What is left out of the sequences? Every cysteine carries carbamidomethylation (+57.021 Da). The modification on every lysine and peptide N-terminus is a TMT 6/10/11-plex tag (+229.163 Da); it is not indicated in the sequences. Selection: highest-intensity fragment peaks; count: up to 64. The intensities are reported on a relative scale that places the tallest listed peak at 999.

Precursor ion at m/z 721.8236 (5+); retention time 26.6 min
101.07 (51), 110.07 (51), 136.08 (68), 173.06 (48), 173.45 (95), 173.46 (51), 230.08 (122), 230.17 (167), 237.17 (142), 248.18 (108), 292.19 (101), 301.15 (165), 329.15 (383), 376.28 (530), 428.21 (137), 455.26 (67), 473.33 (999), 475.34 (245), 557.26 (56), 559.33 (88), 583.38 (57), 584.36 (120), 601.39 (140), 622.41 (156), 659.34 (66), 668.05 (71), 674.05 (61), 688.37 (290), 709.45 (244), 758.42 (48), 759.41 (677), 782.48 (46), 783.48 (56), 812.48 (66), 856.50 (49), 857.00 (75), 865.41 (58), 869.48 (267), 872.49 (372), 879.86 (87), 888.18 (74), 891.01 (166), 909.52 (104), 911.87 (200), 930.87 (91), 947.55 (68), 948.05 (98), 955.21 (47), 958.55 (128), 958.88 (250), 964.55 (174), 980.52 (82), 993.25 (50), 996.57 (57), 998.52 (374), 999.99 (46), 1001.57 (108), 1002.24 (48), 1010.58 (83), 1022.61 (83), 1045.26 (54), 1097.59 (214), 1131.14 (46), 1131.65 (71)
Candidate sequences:
1. SLEEAIPPKEIDIPKSPEETIQPK	99%
Chemical formula: C152[13C]16H278N32[15N]4O49
Monoisotopic mass: 3604.0787 Da
Precursor error: +0.8 ppm
Explained intensity: 51%
Bond coverage: 13 of 23
Protein: Thioredoxin domain-containing protein 2 (TXNDC2, Q86VQ3)
Residues the ladder does not order: S1-E3, P7-D12, P14-K15, P17-E19
Annotated peaks:
101.07: imm Q
230.17: tag ion
237.17: y2++
376.28: y1
473.33: y2
559.33: b3
583.38: y3-H2O
584.36: y3-NH3
601.39: y3
688.37: b4
759.41: b5
783.48: b15+++
812.48: b16+++
856.50: y11++
857.00: y11++ 13C
872.49: b6
891.01: b12++
909.52: internal PPKEID
911.87: y18+++
930.87: b19+++
947.55: b13++
948.05: b13++ 13C
964.55: b20+++
1002.24: b21+++

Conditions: Organism(s): Homo sapiens. Conditions of this sample: material: sperm from semen; clinical group: normal. Proteins were subjected to digestion with trypsin. These are HCD spectra acquired on Orbitrap Fusion.